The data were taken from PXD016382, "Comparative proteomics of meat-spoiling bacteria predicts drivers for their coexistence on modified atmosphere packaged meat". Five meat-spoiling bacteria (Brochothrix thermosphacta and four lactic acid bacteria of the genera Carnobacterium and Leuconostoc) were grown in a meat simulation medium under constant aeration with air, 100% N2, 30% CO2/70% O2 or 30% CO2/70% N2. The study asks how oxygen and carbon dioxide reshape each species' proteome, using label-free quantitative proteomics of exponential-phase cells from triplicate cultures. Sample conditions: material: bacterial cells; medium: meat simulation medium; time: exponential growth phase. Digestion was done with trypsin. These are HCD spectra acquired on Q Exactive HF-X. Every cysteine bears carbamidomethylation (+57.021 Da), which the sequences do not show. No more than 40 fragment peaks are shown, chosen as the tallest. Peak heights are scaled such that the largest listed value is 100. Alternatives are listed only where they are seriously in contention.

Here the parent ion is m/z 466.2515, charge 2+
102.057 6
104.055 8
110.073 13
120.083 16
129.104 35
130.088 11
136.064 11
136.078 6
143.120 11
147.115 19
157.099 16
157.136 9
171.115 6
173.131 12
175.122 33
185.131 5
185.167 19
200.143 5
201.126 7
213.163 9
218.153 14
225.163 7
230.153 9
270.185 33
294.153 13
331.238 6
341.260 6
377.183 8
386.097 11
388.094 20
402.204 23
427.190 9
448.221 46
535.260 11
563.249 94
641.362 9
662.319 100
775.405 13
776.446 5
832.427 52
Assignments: y1 = 175.122, y3 = 377.183, y4 = 448.221, y5 = 563.249, y6 = 662.319, y7 = 775.405, y8 = 832.427, b2 = 157.099, b3 = 270.185, a2 = 129.104, internal GI-CO = 143.120, internal GI = 171.115, internal IV-CO = 185.167, internal IV = 213.163
Likeliest peptide: VGIVDASDR
Confidence in the match: firm, 99%
Alternative assignments: -
Modified residues: none
Mass error: +12.2 ppm
Backbone bonds with an ion: 7 of 8
Source protein: UDP-N-acetylglucosamine--N-acetylmuramyl-(pentapeptide) pyrophosphoryl-undecaprenol N-acetylglucosamine transferase (murG, A0A5F0MDH7)
Location: 348-356
Organism: Carnobacterium divergens